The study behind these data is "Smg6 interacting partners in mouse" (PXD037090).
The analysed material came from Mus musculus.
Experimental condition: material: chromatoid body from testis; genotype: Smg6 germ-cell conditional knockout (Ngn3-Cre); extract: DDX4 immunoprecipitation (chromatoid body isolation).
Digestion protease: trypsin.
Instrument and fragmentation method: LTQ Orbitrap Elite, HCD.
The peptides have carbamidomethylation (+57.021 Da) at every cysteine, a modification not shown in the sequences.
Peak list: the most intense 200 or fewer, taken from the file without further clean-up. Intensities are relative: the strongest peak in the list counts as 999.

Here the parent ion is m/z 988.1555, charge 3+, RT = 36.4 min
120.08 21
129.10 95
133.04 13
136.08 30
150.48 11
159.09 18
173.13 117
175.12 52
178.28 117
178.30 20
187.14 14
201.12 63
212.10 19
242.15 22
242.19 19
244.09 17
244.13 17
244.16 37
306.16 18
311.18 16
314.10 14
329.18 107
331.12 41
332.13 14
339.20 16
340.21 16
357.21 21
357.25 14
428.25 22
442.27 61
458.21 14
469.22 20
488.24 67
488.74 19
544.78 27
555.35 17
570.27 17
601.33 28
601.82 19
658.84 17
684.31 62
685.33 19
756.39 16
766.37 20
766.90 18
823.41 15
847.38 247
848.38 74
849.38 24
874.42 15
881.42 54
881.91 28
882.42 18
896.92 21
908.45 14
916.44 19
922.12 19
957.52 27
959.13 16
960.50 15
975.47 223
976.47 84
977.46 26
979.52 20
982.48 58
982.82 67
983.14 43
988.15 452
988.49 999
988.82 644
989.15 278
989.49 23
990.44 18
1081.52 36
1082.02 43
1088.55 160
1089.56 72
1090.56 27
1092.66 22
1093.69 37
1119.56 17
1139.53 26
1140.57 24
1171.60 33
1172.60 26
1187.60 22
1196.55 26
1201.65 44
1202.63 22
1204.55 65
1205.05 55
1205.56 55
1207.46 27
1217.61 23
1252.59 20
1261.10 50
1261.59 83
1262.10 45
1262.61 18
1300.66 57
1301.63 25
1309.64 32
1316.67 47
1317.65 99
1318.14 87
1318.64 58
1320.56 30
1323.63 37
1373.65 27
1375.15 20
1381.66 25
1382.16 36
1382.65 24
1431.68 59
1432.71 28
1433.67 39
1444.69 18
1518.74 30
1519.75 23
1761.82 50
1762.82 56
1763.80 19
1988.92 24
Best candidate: SLQLLMDRVDEMSQDIIKYNTYMR 99%
Formula: C127H208N34O41S3
Protein match: Eukaryotic translation initiation factor 3 subunit H (Eif3h, Q91WK2)
Precursor neutral mass: 2961.445 Da
Peak identities:
175.12  y1
306.16  y2
469.22  y3
570.27  y4
684.31  y5
847.38  y6
975.47  y7
488.24  y7++
1088.55  y8
544.78  y8++
1201.65  y9
601.33  y9++
1316.67  y10
658.84  y10++
766.37  y12++
1081.52  y17++
1204.55  y19++
1261.10  y20++
1317.65  y21++
1381.66  y22++
201.12  b2
329.18  b3
442.27  b4
555.35  b5
957.52  b8
1171.60  b10
1300.66  b11
1431.68  b12
1518.74  b13
1761.82  b15
881.42  b15++
1988.92  y16-NH3
1252.59  y20-NH3++
311.18  b3-H2O
173.13  a2
982.48  precursor-NH3+++
988.15  precursor+++
242.15  internal LQ
242.19  internal IK
244.09  internal QD
331.12  internal SQD
136.08  immonium Y
332.13  internal SQD iso1
488.74  y7++ iso1
848.38  y6 iso1
849.38  y6 iso2
881.91  b15++ iso1
882.42  b15++ iso2
976.47  y7 iso1
982.82  precursor-NH3+++ iso1
988.49  precursor+++ iso1
988.82  precursor+++ iso2
989.15  precursor+++ iso3
1082.02  y17++ iso1
1089.56  y8 iso1
1090.56  y8 iso2
1172.60  b10 iso1
1205.05  y19++ iso1
1205.56  y19++ iso2
1261.59  y20++ iso1
1262.10  y20++ iso2
1382.16  y22++ iso1
1519.75  b13 iso1
1762.82  b15 iso1